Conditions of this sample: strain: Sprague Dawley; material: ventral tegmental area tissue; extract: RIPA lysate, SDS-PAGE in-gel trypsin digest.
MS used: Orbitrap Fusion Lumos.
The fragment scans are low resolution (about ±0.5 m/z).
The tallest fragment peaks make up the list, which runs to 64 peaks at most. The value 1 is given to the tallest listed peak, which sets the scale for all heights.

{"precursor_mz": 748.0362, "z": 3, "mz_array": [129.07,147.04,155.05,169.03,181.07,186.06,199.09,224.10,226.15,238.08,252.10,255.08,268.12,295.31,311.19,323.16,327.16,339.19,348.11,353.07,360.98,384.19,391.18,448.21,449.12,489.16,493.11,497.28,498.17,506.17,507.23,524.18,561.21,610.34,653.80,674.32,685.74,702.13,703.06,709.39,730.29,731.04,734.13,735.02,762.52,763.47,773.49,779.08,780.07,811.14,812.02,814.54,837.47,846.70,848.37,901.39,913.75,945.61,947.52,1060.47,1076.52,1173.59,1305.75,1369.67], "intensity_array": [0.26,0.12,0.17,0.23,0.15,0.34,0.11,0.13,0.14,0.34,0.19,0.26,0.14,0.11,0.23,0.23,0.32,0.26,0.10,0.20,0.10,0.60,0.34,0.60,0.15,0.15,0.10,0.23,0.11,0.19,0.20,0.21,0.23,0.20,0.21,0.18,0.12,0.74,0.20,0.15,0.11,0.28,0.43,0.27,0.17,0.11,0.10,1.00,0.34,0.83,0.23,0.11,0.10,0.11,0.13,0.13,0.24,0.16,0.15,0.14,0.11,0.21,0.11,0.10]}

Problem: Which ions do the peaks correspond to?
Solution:
147.04,y1
391.18,y3
448.21,y4
561.21,y5
674.32,y6
773.49,y7
901.39,y9
1369.67,y13
685.74,y13++
734.13,y14++
762.52,y15++
811.14,y16++
846.70,y17++
945.61,y19++
186.06,b2
353.07,b3
129.07,y1-H2O
169.03,b2-NH3
255.08,b3-H3PO4
524.18,b6-H3PO4
449.12,y4 iso1

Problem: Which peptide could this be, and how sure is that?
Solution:
1) GQS(ph)PTAPGPPKDQGAVLLGPM(ox)K	0.98

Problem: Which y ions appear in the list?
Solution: y1, y3, y4, y5, y6, y7, y9, y13, y14, y15, y16, y17 and y19.

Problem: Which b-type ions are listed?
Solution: b2 and b3.

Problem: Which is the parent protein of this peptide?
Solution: Microtubule-associated protein 6 (Map6, Q63560), residues 679 to 700.